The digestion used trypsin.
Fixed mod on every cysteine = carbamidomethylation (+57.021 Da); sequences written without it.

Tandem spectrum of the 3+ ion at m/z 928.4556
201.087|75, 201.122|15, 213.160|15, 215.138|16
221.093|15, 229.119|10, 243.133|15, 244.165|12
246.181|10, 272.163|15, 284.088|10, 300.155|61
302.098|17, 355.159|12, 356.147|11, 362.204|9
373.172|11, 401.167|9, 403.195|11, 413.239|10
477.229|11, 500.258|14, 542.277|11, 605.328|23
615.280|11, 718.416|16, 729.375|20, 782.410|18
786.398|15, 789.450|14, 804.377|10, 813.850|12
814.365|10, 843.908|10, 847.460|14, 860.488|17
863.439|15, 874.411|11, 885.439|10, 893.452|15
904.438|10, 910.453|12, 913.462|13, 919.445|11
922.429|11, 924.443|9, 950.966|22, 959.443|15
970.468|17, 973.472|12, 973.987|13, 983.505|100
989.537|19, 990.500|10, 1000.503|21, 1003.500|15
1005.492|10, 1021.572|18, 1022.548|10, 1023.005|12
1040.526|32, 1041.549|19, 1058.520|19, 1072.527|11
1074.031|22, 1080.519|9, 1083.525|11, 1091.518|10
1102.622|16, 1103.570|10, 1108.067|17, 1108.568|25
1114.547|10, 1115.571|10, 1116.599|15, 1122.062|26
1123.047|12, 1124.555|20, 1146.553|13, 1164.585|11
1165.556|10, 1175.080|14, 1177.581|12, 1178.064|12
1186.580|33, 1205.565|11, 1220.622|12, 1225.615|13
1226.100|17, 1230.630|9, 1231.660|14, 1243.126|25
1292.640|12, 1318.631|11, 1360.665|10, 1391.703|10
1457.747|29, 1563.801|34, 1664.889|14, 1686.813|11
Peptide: YGITTTFVDVDNPEEIEAAIKDNTK, very high, 99%
Mods: none
Theoretical neutral mass: 2782.3549 Da
Intensity explained: 24%
Cleavages seen: 20 of 24
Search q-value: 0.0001
Order taken from the database: Y1-G2, P13-E14, N23-K25
Fragment assignments:
b2 221.093
internal GIT 272.163
internal PEE 356.147
y3 362.204
y4 477.229
y5 605.328
y6 718.416
y13++ 729.375
y14++ 786.398
y7 789.450
y15++ 843.908
y8 860.488
y16++ 893.452
y17++ 950.966
y9 989.537
y18++ 1000.503
y19++ 1074.031
y10 1102.622
y20++ 1124.555
y21++ 1175.080
y22++ 1225.615
y11 1231.660
y13 1457.747
y15 1686.813